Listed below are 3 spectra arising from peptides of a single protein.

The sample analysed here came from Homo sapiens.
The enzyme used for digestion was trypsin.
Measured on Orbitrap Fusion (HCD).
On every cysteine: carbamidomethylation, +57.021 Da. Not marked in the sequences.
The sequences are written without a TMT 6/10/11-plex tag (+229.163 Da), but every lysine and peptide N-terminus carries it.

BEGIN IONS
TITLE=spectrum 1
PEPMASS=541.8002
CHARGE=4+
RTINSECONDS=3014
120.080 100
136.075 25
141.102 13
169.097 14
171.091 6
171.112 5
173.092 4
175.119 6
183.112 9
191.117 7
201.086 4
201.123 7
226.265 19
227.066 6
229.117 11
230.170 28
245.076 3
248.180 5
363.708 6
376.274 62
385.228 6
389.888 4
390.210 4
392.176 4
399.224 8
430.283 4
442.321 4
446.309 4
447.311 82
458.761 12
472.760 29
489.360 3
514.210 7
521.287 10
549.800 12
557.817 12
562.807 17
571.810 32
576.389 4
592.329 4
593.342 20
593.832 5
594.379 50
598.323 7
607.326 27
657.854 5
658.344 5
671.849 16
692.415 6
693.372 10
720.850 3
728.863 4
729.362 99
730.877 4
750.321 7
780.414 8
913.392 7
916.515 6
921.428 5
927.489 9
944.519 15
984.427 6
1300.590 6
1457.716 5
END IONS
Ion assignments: 120.080: F immonium, 173.092: int. TA, 201.086: int. EA, 201.123: int. DI-28, 227.066: int. ED-18, 229.117: int. DI, 230.170: tag ion, 245.076: int. ED, 363.708: b4^2, 376.274: y1, 399.224: b5^2, 430.283: y2-17, 447.311: y2, 472.760: b6^2, 514.210: int. PTAED, 521.287: b7^2, 562.807: b8-18^2, 571.810: b8^2, 594.379: y3, 598.323: b9-18^2, 607.326: b9^2, 671.849: b10^2, 720.850: b11-17^2, 729.362: b11^2, 780.414: b5-17, 916.515: a6, 927.489: b6-17, 944.519: b6, 1457.716: b11
First choice: NRPEAFPTAEDIFAK
Est. probability: 99%
Close rivals: n/a

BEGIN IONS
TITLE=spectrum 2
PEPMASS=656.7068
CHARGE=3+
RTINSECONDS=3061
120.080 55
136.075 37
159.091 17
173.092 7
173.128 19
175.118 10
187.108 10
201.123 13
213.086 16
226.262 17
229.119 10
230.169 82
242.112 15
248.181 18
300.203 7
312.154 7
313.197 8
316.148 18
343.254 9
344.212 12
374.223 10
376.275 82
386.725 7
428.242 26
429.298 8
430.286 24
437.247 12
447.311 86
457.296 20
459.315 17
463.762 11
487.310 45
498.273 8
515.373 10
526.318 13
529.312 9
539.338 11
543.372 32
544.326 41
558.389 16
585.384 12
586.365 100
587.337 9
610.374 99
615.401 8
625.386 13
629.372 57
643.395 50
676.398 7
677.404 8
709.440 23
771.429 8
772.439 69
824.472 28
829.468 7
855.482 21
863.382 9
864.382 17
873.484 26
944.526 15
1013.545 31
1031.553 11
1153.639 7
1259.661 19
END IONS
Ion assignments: 136.075: Y immonium, 173.092: int. TA, 173.128: int. IS-28, 187.108: int. SV, 201.123: int. IS, 229.119: int. VE, 230.169: tag ion, 316.148: int. SVE, 344.212: b1, 376.275: y1, 429.298: a2, 430.286: y2-17, 447.311: y2, 457.296: b2, 526.318: b3-18, 544.326: b3, 610.374: y3, 615.401: a4, 625.386: b4-18, 643.395: b4, 709.440: y4, 772.439: b5, 824.472: y5, 855.482: b6-18, 873.484: b6, 944.526: b7, 1013.545: b8-18, 1031.553: b8, 1259.661: b10
First choice: NISVETASLDVYAK
Est. probability: 99%
Close rivals: n/a

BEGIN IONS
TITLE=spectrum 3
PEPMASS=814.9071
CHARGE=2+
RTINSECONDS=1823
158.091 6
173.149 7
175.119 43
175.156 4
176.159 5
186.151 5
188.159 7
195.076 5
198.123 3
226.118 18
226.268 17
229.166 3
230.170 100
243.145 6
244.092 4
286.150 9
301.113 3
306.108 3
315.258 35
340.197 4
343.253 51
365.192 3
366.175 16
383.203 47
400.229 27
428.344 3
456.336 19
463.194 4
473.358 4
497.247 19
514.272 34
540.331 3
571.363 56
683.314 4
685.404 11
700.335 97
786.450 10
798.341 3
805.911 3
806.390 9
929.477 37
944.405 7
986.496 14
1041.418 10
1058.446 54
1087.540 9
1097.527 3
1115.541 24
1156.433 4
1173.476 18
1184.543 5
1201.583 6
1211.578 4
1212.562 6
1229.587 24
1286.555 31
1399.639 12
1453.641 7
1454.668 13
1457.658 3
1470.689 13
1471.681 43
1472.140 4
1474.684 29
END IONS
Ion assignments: 158.091: y1-17, 175.119: y1, 198.123: int. PQ-28, 226.118: int. PQ, 230.170: tag ion, 244.092: int. NE, 286.150: y2-17, 301.113: int. GEN, 315.258: a1, 343.253: b1, 383.203: y3-17, 400.229: y3, 428.344: a2, 456.336: b2, 497.247: y4-17, 514.272: y4, 571.363: b3, 683.314: y6-17, 685.404: b4, 700.335: y6, 798.341: y7-17, 806.390: precursor-17^2, 929.477: b6, 944.405: y8, 986.496: b7, 1041.418: y9-17, 1058.446: y9, 1087.540: a8, 1097.527: b8-18, 1115.541: b8, 1173.476: y10, 1201.583: a9, 1211.578: b9-18, 1212.562: b9-17, 1229.587: b9, 1286.555: y11
First choice: LLDNEDGENPQR
Est. probability: 99%
Close rivals: n/a

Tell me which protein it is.
Mediator of RNA polymerase II transcription subunit 12 (MED12, Q93074).